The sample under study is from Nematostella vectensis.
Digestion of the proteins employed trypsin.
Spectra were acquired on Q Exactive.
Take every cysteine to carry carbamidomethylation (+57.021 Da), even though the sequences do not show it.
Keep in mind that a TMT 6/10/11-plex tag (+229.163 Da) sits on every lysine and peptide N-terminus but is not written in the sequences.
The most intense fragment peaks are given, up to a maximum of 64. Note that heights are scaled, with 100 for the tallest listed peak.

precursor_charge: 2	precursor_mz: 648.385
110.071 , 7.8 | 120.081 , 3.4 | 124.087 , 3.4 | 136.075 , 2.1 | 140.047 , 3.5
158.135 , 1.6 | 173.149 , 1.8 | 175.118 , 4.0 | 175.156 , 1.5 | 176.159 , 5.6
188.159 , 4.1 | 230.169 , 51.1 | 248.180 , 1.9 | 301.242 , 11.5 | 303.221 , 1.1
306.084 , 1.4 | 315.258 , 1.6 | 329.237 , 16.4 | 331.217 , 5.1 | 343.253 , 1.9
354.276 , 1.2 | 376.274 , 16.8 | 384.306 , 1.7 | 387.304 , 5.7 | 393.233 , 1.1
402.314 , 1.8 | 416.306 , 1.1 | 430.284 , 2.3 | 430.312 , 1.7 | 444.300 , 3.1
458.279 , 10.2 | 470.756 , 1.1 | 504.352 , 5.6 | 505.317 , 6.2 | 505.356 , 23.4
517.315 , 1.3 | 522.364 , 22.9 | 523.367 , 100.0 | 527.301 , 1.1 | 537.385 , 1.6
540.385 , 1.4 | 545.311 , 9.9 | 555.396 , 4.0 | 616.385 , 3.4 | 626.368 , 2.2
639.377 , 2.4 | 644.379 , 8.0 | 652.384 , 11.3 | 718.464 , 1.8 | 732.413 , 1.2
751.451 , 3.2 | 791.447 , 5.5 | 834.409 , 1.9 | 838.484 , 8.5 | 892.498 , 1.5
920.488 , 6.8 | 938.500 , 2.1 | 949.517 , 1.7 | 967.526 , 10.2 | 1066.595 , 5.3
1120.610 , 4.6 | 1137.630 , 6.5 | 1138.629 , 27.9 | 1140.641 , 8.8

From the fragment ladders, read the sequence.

Given a precursor m/z of 648.385 and a charge of 2+, the neutral mass equals 1294.755 Da.

With water plus a proton (19.018) as the starting point, the y ladder from the C-terminus reads:
y1 376.274: +357.256 = K(+229.16)
y2 505.317: +129.043 = E
y3 652.384: +147.067 = F
y4 751.451: +99.067 = V
y5 838.484: +87.033 = S
y6 967.526: +129.042 = E
Step from the last y ion to MH+: 328.24 = V with the terminal +229.16

b ladder, starting at 1.007 for a proton, read from the N-terminus:
b1 329.237: +328.230 = V with the terminal +229.16
b2 458.279: +129.042 = E
b3 545.311: +87.032 = S
b4 644.379: +99.068 = V
b5 791.447: +147.068 = F
b6 920.488: +129.041 = E
Spacing between the final b ion and MH+ minus water: 357.26 = K(+229.16)

VESVFEK matches; calculated mass 1294.754 Da.

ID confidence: almost certain
Ions assigned: 120.081 immonium F | 230.169 whole tag | 301.242 a1 | 329.237 b1 | 376.274 y1 | 430.284 a2 | 458.279 b2 | 505.317 y2 | 517.315 a3 | 527.301 b3-H2O | 545.311 b3 | 616.385 a4 | 626.368 b4-H2O | 639.377 precursor-H2O^2+ | 644.379 b4 | 652.384 y3 | 751.451 y4 | 791.447 b5 | 838.484 y5 | 892.498 a6 | 920.488 b6 | 949.517 y6-H2O | 967.526 y6